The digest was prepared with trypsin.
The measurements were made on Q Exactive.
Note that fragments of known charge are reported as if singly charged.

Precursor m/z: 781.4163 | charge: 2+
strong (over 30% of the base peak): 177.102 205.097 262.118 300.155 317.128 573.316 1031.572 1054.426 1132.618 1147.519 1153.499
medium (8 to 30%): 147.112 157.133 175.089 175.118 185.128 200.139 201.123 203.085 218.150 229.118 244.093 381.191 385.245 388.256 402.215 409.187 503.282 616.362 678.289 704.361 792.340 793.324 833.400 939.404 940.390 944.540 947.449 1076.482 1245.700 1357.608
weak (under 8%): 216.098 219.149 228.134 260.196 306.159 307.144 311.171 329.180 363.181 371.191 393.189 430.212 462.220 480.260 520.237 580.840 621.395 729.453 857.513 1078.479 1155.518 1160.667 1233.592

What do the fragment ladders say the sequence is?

The neutral mass of the precursor (m/z 781.4163, 2+) is 1560.818 Da.

y fragments, read from the C-terminus, starting with one water and one proton (19.018):
y1 147.112: +128.094 = K
y2 260.196: +113.084 = L/I
y3 388.256: +128.060 = Q
y4 503.282: +115.026 = D
y5 616.362: +113.080 = L/I
y6 729.453: +113.091 = L/I
y7 857.513: +128.060 = Q
y8 944.540: +87.027 = S
y9 1031.572: +87.032 = S
y10 1132.618: +101.046 = T
y11 1245.700: +113.082 = L/I
Subtracting the last y ion from MH+: 316.13 = residues left unassigned

We read the b series from the N-terminus, starting from a proton (1.007):
b2 203.085: +202.078 = a gap, perhaps A + M, or C + V, or D + S, or T + T
b3 317.128: +114.043 = N
b4 430.212: +113.084 = L/I

Combined: (202.078 Da)NLTSSQLLDQLK. These steps give only the mass of each gap. L = Leu or Ile.

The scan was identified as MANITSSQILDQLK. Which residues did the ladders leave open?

MA accounts for the 202.078 gap (calc. 202.078).
Peptide mass: 1560.818 Da (calculated).

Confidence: almost certain
Fragment annotation: 147.112 y1+; 175.089 a2+; 203.085 b2+; 260.196 y2+; 311.171 int. NIT-H2O; 317.128 b3+; 329.180 int. NIT; 388.256 y3+; 402.215 a4+; 430.212 b4+; 503.282 y4+; 616.362 y5+; 729.453 y6+; 857.513 y7+; 944.540 y8+; 1031.572 y9+; 1132.618 y10+; 1245.700 y11+